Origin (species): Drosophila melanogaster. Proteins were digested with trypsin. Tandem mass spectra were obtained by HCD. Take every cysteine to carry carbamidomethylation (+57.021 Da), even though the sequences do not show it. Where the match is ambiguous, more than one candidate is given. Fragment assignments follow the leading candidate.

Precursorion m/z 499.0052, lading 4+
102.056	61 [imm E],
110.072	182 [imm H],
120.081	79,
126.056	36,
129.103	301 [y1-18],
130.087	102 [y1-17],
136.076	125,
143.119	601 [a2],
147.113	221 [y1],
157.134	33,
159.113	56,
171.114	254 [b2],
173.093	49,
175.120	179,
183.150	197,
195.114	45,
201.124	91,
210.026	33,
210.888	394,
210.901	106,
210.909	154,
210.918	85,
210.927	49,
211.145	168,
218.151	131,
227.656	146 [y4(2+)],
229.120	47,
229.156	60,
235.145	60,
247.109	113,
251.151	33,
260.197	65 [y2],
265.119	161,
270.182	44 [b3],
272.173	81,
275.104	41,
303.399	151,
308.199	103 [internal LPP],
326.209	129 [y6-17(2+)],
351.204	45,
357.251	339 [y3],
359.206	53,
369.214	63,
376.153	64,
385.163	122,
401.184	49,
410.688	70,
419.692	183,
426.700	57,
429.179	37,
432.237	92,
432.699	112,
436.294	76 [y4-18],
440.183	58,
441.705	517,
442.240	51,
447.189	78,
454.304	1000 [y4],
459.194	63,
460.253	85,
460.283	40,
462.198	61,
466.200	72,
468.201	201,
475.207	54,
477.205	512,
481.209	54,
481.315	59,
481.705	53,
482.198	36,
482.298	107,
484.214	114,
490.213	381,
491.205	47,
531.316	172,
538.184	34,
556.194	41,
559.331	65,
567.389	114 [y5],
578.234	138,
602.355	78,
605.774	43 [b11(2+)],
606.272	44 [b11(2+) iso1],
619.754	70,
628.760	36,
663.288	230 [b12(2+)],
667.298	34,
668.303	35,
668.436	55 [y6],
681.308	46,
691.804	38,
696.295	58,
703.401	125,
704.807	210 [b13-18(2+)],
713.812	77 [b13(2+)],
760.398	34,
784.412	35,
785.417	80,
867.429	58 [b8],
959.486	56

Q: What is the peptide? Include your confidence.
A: AVVEHHGHDNNDTLPPLK
Probability: 99%
Runners-up: none close

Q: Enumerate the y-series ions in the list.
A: y1, y2, y3, y4, y5 and y6.

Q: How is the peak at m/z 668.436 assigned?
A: m/z 668.436 is due to y6, that is, the last 6 residues (TLPPLK), charge 1+.

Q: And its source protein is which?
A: [Pyruvate dehydrogenase (acetyl-transferring)] kinase, mitochondrial (Pdk, P91622), residues 261 to 278.